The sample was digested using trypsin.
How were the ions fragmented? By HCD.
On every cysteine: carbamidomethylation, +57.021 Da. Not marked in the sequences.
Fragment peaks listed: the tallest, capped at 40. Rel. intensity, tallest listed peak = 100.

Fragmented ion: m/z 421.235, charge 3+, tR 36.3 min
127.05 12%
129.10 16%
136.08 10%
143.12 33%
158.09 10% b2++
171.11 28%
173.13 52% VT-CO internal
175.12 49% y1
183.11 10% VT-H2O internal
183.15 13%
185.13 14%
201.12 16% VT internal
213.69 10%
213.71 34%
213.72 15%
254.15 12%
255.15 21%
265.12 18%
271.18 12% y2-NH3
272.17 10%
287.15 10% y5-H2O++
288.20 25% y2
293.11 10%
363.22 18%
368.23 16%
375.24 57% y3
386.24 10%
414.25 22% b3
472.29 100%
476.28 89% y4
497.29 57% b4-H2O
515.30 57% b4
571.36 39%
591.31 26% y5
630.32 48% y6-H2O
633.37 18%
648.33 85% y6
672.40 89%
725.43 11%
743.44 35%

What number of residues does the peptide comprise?
The peptide has 11 residues.

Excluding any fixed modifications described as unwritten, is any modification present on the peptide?
No, there is none to report.

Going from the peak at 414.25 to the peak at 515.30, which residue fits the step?
Measured gap 101.05 versus residue mass 101.05: a match to threonine (T).

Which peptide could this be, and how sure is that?
#1 KWVTVGDTSLR [confident]

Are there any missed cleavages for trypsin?
The number of missed sites is 1: after K1.

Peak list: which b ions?
b2, b3 and b4.

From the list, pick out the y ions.
y1, y2, y3, y4, y5 and y6.